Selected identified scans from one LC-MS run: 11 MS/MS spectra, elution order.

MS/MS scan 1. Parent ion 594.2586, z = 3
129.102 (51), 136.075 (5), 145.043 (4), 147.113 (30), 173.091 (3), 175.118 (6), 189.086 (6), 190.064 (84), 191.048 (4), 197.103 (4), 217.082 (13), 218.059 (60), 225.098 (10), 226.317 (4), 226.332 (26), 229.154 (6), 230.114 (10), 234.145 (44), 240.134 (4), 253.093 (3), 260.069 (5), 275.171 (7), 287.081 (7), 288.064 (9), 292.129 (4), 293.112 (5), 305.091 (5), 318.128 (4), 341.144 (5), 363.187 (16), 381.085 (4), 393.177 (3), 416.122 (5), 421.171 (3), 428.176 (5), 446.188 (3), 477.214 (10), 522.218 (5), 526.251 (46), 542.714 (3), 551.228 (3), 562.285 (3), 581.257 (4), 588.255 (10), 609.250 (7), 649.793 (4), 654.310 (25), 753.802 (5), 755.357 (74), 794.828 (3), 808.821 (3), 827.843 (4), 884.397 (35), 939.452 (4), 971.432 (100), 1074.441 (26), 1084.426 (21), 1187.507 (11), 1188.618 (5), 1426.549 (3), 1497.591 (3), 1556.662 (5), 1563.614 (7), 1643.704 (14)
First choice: HSEETEEERSYEGAK [90%]
Error: -0.4 ppm
Precursor neutral mass: 1779.754 Da
Annotation:
129.102 → y(1)-H2O
136.075 → immonium Y
147.113 → y(1)
197.103 → a(2)
225.098 → b(2)
275.171 → y(3)
588.255 → parent-H2O(3+)
649.793 → y(11)(2+)
654.310 → y(6)
753.802 → b(12)(2+)
808.821 → b(14)-H2O(2+)
939.452 → y(8)
1556.662 → y(13)
1563.614 → b(13)
1643.704 → y(14)

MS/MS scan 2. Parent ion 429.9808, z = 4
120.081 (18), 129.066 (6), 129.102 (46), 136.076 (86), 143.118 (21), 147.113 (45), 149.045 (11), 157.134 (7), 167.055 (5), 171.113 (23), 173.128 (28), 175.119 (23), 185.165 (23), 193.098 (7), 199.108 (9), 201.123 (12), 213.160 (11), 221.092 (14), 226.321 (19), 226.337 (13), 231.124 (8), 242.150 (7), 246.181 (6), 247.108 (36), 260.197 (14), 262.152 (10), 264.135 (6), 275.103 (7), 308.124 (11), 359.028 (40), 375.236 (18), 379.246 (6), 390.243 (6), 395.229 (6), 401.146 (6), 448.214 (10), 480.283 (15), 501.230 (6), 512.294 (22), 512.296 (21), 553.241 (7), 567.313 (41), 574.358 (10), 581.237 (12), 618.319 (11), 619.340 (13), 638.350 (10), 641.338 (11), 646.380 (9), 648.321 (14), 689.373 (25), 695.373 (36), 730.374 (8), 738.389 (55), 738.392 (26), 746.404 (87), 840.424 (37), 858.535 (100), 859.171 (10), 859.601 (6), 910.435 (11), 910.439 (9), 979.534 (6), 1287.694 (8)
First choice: LKHVESIGDPEHISR [90%]
Error: -0.8 ppm
Precursor neutral mass: 1715.894 Da
Annotation:
175.119 → y(1)
262.152 → y(2)
375.236 → y(3)
379.246 → b(3)
512.294 → y(4)
641.338 → y(5)
738.389 → y(6)
910.439 → y(8)

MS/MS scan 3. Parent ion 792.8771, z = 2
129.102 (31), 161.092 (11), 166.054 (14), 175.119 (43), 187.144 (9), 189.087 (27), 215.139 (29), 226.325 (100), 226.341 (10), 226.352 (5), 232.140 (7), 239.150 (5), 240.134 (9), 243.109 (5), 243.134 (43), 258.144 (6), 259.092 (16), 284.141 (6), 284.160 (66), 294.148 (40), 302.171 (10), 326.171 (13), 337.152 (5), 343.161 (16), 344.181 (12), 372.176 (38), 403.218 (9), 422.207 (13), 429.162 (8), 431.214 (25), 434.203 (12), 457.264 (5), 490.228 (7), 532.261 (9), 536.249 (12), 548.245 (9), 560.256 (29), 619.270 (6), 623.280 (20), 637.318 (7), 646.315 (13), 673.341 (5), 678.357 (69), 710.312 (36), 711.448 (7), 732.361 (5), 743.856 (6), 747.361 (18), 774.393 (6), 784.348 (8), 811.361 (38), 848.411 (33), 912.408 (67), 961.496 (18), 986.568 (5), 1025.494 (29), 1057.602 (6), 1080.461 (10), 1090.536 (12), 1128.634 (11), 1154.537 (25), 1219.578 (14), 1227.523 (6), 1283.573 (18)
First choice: STIEEITTSSNQKM[+15.9949] [99%]
Error: +3.0 ppm
Precursor neutral mass: 1583.740 Da
Annotation:
161.092 → a(2)
166.054 → y(1)
187.144 → internal TI-CO
189.087 → b(2)
215.139 → internal TI
243.109 → internal NQ
243.134 → internal IE
259.092 → internal EE
284.160 → b(3)-H2O
294.148 → y(2)
302.171 → b(3)
326.171 → internal TIE-H2O
344.181 → internal TIE
372.176 → internal IEE
403.218 → a(4)
422.207 → y(3)
431.214 → b(4)
532.261 → a(5)
536.249 → y(4)
560.256 → b(5)
623.280 → y(5)
646.315 → y(6)-CH4SO
673.341 → b(6)
710.312 → y(6)
747.361 → y(7)-CH4SO
774.393 → b(7)
811.361 → y(7)
848.411 → y(8)-CH4SO
912.408 → y(8)
961.496 → y(9)-CH4SO
1025.494 → y(9)
1090.536 → y(10)-CH4SO
1154.537 → y(10)
1219.578 → y(11)-CH4SO
1283.573 → y(11)

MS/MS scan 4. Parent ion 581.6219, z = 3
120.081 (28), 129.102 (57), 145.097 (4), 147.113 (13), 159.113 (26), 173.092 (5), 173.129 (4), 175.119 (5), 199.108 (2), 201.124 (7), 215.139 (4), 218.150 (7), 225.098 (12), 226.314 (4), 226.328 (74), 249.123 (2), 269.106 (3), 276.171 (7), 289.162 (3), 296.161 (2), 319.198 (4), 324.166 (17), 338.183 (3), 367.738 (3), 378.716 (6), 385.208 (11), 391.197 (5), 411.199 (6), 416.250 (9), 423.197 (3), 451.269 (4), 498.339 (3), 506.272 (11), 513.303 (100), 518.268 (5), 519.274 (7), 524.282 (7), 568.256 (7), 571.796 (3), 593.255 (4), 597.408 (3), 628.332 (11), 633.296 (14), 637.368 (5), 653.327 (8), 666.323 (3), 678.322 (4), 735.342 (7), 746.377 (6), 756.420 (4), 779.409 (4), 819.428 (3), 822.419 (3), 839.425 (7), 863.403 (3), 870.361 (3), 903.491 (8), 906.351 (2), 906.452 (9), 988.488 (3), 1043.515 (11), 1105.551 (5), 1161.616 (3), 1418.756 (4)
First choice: FEKNFITQGPYENR [90%]
Error: +0.9 ppm
Precursor neutral mass: 1741.844 Da
Annotation:
120.081 → immonium F
175.119 → y(1)
249.123 → a(2)
289.162 → y(2)
423.197 → y(7)-H2O(2+)
666.323 → b(5)
678.322 → y(5)
735.342 → y(6)
779.409 → b(6)
863.403 → y(7)
Looks chimeric with: SVHSLISDFKDPPTAK, charge 3, m/z 581.31; its peaks: y(1) 147.113, y(2) 218.150, y(3) 319.198, b(3) 324.166, b(4) 411.199, y(4) 416.250, y(5) 513.303, b(5) 524.282, y(6) 628.332, b(6) 637.368, y(7) 756.420, b(8) 839.425, y(8) 903.491, y(10) 1105.551, y(13) 1418.756

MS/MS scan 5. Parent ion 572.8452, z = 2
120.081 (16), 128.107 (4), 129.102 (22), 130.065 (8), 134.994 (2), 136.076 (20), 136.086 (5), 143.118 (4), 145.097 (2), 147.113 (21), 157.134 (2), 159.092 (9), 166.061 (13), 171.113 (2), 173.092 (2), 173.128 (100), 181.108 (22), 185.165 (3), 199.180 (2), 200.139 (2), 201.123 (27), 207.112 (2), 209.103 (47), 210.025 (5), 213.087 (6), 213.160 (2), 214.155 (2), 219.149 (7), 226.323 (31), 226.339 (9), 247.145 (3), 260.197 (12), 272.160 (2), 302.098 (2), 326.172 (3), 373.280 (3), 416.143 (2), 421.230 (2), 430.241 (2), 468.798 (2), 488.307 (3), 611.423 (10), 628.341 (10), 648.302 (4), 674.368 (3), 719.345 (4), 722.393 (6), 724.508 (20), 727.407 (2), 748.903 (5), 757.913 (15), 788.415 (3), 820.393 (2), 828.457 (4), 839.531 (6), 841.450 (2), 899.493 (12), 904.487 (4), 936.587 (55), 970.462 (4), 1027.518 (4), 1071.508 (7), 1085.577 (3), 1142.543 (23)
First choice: AHPDLPILIR [90%]
Error: -0.5 ppm
Precursor neutral mass: 1143.676 Da
Annotation:
181.108 → a(2)
209.103 → b(2)
326.172 → internal PDL
468.798 → y(8)(2+)
611.423 → y(5)
724.508 → y(6)
839.531 → y(7)
936.587 → y(8)

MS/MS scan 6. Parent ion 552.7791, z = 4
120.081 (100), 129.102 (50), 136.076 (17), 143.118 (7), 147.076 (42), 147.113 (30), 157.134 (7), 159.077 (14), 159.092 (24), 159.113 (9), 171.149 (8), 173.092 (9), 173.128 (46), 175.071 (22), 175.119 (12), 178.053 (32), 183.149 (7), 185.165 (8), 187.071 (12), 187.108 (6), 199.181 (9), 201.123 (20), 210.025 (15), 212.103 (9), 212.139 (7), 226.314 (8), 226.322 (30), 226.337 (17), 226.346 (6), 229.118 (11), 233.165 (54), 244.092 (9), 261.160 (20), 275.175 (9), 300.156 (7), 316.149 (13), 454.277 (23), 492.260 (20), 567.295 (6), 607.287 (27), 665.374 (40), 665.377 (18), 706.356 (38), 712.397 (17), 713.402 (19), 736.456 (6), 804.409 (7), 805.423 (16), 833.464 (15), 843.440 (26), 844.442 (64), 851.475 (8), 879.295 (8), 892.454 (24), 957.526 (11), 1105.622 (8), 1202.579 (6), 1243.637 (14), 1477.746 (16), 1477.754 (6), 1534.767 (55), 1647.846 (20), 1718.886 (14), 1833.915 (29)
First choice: SSSLDALGPARKEEEASFWK [90%]
Error: +0.6 ppm
Precursor neutral mass: 2207.087 Da
Annotation:
120.081 → immonium F
129.102 → y(1)-H2O
147.076 → a(2)
147.113 → y(1)
159.092 → immonium W
175.071 → b(2)
244.092 → b(3)-H2O
300.156 → internal LDA
316.149 → internal SLD
567.295 → y(4)
1477.746 → y(12)
1534.767 → y(13)
1647.846 → y(14)
1718.886 → y(15)
1833.915 → y(16)

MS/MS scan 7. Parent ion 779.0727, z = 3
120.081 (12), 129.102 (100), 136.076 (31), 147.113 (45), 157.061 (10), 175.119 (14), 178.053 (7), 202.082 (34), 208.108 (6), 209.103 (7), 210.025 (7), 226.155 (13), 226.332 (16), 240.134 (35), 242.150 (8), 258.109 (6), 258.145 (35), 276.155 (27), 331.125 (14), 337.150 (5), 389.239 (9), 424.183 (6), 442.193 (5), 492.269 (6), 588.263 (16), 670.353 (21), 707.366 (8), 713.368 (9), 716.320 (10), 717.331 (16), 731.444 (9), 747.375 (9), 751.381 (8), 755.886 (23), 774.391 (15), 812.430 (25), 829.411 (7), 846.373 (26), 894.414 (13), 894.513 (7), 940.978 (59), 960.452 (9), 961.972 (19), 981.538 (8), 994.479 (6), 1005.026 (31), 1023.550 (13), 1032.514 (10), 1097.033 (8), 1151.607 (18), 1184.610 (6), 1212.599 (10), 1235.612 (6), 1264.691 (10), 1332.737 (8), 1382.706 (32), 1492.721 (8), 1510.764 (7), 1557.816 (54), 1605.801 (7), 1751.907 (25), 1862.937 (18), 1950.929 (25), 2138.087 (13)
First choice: ANRPYDEPKLQEYTQTILR [90%]
Error: -0.2 ppm
Precursor neutral mass: 2334.196 Da
Annotation:
136.076 → immonium Y
175.119 → y(1)
717.331 → b(6)
731.444 → y(6)
846.373 → b(7)
894.513 → y(7)
1023.550 → y(8)
1151.607 → y(9)
1184.610 → b(10)
1264.691 → y(10)

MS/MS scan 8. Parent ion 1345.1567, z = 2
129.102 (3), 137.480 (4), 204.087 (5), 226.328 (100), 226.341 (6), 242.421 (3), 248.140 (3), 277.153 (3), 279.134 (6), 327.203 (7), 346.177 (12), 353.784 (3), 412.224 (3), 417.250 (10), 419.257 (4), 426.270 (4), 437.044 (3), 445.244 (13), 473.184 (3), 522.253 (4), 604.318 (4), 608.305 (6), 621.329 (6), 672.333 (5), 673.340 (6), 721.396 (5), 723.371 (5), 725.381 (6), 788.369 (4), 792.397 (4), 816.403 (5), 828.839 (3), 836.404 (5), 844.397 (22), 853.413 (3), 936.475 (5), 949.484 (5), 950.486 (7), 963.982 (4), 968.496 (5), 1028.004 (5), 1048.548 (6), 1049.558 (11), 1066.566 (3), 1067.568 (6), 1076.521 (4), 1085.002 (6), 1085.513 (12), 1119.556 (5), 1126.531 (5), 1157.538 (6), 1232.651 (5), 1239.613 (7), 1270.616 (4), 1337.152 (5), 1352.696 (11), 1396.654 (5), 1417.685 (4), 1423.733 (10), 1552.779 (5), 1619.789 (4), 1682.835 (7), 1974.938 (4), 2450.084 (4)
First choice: RAAGEVMEPANLLAEEKDEDLLFE [90%]
Error: +1.3 ppm
Precursor neutral mass: 2688.299 Da
Annotation:
816.403 → a(8)
844.397 → b(8)
1085.002 → b(20)(2+)
1085.513 → b(20)(2+) M+1
1126.531 → b(11)
1239.613 → b(12)
1352.696 → b(13)
1423.733 → b(14)
1552.779 → b(15)
1974.938 → y(17)

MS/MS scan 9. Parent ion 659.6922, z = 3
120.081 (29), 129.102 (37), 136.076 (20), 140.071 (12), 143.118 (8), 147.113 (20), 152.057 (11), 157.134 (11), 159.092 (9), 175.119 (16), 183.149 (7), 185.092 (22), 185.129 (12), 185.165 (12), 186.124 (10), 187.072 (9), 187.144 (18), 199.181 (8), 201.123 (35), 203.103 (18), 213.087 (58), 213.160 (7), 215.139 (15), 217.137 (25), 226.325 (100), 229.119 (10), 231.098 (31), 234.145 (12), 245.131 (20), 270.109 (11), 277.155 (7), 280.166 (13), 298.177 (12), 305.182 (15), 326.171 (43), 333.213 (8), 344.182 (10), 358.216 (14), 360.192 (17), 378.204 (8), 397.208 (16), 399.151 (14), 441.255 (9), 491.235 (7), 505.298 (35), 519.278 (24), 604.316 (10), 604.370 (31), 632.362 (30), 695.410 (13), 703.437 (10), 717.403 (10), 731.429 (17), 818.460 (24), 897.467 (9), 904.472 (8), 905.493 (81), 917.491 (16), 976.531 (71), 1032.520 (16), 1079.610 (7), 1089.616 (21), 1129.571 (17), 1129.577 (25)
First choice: MLIYTILPDGEVIADSVK [99%]
Error: +0.4 ppm
Precursor neutral mass: 1976.055 Da
Annotation:
129.102 → y(1)-H2O
136.076 → immonium Y
147.113 → y(1)
217.137 → a(2)
245.131 → b(2)
333.213 → y(3)
358.216 → b(3)
519.278 → y(5)
604.316 → b(5)-H2O
632.362 → y(6)
717.403 → b(6)-H2O
731.429 → y(7)
917.491 → y(9)
1032.520 → y(10)
1129.571 → y(11)

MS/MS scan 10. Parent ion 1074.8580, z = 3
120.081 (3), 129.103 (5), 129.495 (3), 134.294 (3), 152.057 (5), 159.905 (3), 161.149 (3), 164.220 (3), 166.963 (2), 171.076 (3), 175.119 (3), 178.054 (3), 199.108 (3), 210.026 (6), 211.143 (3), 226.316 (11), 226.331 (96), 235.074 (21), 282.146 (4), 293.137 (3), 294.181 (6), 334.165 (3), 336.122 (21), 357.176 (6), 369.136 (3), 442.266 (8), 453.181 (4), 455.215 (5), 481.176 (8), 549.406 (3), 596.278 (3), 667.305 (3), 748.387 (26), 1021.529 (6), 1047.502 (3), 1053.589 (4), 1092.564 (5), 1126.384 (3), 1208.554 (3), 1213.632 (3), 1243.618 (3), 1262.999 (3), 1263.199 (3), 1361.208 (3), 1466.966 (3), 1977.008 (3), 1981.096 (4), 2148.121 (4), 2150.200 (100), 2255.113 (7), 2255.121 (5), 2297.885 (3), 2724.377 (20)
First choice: SM[+15.9949]TYPTTGIPEDTLSHIGNVASSVPLEDFK [90%]
Error: +2.6 ppm
Precursor neutral mass: 3221.552 Da
Annotation:
120.081 → immonium F
129.103 → y(1)-H2O
171.076 → b(2)-CH4SO
235.074 → b(2)
294.181 → y(2)
336.122 → b(3)
357.176 → internal PTTG
455.215 → internal IPED
481.176 → b(4)-H2O
748.387 → y(6)
1021.529 → y(9)
1092.564 → y(10)
2255.121 → y(21)
2724.377 → y(26)

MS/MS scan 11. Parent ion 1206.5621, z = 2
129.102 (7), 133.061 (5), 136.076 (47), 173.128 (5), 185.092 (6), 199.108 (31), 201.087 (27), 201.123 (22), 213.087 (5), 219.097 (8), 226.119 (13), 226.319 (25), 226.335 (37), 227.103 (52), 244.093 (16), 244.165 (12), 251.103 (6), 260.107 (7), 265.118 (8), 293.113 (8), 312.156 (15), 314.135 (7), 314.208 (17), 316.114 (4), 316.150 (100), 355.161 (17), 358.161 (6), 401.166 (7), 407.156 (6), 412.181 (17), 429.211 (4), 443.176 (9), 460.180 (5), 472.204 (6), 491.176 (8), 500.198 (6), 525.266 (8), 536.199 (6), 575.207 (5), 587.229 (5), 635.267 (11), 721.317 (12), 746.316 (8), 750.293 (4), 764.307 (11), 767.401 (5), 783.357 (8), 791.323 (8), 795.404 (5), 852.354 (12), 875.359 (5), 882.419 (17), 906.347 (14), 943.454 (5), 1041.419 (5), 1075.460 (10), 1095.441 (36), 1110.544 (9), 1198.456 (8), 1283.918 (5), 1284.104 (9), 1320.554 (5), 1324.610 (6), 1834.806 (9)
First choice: SLIYTPDYDSFSLDTYTWPK [90%]
Error: -4.7 ppm
Precursor neutral mass: 2411.110 Da
Annotation:
129.102 → y(1)-H2O
136.076 → immonium Y
173.128 → a(2)
201.123 → b(2)
244.165 → y(2)
314.208 → b(3)
795.404 → y(6)
1110.544 → y(9)
1834.806 → y(15)

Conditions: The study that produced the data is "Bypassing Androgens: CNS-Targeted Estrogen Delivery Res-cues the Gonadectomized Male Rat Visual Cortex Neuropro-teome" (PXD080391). Organism of origin: Rattus norvegicus. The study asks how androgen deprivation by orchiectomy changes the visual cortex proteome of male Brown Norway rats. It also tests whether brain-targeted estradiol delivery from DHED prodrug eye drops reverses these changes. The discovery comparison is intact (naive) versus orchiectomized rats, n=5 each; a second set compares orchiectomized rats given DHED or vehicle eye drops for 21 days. The sample: strain: Brown Norway; material: visual cortex. Proteolytic enzyme: trypsin. Analysis was carried out on Orbitrap Exploris 480.